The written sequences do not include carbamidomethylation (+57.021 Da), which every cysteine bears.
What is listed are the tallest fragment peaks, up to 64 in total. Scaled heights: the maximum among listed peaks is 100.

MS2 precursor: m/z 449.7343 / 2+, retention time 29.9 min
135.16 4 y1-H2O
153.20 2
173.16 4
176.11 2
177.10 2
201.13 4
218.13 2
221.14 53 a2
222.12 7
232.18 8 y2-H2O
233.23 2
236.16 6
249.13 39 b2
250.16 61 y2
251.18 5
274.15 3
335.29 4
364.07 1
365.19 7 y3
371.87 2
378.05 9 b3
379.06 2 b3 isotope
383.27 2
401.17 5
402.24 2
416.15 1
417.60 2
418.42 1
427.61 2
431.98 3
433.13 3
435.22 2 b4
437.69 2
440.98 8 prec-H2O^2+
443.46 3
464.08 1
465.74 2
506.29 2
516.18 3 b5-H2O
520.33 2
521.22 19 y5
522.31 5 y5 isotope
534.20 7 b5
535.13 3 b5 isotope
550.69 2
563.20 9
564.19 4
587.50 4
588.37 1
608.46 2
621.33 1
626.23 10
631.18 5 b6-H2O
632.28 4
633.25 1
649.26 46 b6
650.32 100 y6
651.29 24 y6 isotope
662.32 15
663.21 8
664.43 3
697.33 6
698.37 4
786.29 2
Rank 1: TFEGVDPK[+6.0201] (prob. 99%)
Modifications: a heavy SILAC label on K8
Molecular formula: C34[13C]6H61N9O14
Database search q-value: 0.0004
Source protein: Rab GDP dissociation inhibitor beta (Gdi2, Q61598)
Protein positions: 157-164
Protein's organism: Mus musculus

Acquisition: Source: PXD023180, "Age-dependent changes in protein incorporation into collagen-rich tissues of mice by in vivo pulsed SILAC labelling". Taxonomy: Mus musculus. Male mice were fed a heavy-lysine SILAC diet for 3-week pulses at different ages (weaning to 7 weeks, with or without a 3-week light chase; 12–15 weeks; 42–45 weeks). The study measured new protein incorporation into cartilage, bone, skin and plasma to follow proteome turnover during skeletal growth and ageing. The proteins were cleaved with trypsin. Fragmentation = CID. The fragment scans are low resolution (about ±0.5 m/z).